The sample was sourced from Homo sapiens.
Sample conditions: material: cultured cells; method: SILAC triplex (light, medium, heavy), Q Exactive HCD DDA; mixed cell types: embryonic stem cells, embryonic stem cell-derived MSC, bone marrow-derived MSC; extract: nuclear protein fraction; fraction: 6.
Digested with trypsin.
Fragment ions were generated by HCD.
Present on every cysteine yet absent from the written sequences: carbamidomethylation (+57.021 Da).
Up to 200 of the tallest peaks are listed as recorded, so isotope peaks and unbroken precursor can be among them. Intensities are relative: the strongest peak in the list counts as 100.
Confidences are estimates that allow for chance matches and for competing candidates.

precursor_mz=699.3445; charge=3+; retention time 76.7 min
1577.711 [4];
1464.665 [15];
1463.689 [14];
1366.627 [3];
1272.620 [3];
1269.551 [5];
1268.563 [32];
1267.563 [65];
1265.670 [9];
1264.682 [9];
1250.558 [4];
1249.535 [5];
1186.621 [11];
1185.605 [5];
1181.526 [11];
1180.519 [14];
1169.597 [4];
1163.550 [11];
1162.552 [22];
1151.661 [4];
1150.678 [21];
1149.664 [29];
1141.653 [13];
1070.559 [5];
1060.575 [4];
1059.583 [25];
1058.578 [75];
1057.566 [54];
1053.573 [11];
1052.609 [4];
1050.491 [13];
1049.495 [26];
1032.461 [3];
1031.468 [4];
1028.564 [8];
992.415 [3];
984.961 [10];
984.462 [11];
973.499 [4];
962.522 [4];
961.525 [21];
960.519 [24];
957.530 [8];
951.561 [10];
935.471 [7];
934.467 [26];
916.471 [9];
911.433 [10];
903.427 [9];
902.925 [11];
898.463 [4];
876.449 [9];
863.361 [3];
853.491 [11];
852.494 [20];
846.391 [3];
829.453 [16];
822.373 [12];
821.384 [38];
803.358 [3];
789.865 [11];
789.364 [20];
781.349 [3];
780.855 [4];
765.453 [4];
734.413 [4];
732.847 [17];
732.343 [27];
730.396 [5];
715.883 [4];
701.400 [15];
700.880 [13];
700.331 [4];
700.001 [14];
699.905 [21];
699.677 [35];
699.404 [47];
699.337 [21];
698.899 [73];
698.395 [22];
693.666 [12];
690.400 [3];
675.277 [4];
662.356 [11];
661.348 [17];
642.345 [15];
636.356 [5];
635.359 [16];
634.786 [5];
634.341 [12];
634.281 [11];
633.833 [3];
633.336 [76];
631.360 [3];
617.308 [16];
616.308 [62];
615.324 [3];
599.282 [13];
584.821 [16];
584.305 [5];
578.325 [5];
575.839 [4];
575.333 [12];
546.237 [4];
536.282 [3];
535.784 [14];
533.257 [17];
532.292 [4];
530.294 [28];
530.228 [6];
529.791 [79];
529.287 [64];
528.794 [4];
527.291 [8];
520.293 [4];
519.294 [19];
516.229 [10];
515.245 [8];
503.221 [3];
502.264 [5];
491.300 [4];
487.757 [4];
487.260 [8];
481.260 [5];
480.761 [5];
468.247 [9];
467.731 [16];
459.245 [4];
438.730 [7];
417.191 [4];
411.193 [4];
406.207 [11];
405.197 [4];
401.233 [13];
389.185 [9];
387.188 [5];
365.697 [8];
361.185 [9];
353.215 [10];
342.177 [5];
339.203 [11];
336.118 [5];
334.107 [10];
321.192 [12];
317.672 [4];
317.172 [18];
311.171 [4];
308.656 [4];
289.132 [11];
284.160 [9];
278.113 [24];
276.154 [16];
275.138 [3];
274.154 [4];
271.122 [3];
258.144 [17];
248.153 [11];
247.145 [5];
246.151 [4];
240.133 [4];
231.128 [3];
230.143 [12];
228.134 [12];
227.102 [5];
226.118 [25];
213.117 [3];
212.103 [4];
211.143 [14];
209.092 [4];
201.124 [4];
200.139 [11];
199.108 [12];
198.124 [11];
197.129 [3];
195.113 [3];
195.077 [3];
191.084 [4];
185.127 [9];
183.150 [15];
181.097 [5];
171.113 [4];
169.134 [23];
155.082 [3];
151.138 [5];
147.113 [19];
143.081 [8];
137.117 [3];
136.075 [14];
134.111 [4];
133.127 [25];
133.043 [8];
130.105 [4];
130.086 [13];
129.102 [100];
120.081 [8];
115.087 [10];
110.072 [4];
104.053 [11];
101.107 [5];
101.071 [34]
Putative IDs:
  KYNINPVSMDICKQEEK: very high, 99%
PTMs: only the fixed ones
Molecular formula: C89H146N24O30S2
Monoisotopic mass: 2095.0078 Da
Precursor error: +1.8 ppm
Intensity explained: 45%
Protein: Alpha-aminoadipic semialdehyde synthase, mitochondrial (AASS, Q9UDR5)
Taxon: Homo sapiens
Neutral mass: 2095.012 Da
Residues whose order the peaks leave open: none
Annotation:
101.07	immonium Q
101.11	a1+
104.05	immonium M
129.10	y1-H2O+
130.09	y1-NH3+
130.11	y1-H2O+ isotope
133.04	immonium C(cam)
136.08	immonium Y
147.11	y1+
258.14	y2-H2O+
274.15	b2-H2O+
275.14	b2-NH3+
276.15	y2+
284.16	int. PVS
308.66	b5-NH3++
311.17	int. NPV
317.17	b5++
317.67	b5++ isotope
334.11	int. SMD
342.18	int. NIN
365.70	b6++
387.19	y3-H2O+
389.19	b3-NH3+
405.20	y3+
406.21	b3+
411.19	y6++
417.19	int. CKQ
467.73	y7++
502.26	b4-NH3+
515.25	y4-H2O+
516.23	y4-NH3+
519.29	b4+
520.29	b4+ isotope
530.23	int. PVSMD
533.26	y4+
615.32	b5-H2O+
616.31	b5-NH3+
617.31	b5-NH3+ isotope
633.34	b5+
634.28	y10++
634.34	b5+ isotope
634.79	y10++ isotope
661.35	y5+
662.36	y5+ isotope
693.67	prec-NH3+++
699.34	prec+++
699.68	prec+++ isotope
730.40	b6+
732.34	y12++
732.85	y12++ isotope
780.86	y13-NH3++
789.36	y13++
789.87	y13++ isotope
803.36	y6-H2O+
821.38	y6+
829.45	b7+
898.46	b8-H2O+
902.93	y15++
903.43	y15++ isotope
916.47	b8+
934.47	y7+
935.47	y7+ isotope
984.46	y16++
984.96	y16++ isotope
1031.47	y8-H2O+
1049.50	y8+
1050.49	y8+ isotope
1162.55	b10+
1163.55	b10+ isotope
1180.52	y9+
1181.53	y9+ isotope
1249.54	y10-H2O+
1250.56	y10-NH3+
1267.56	y10+
1268.56	y10+ isotope
1366.63	y11+
1463.69	y12+
1577.71	y13+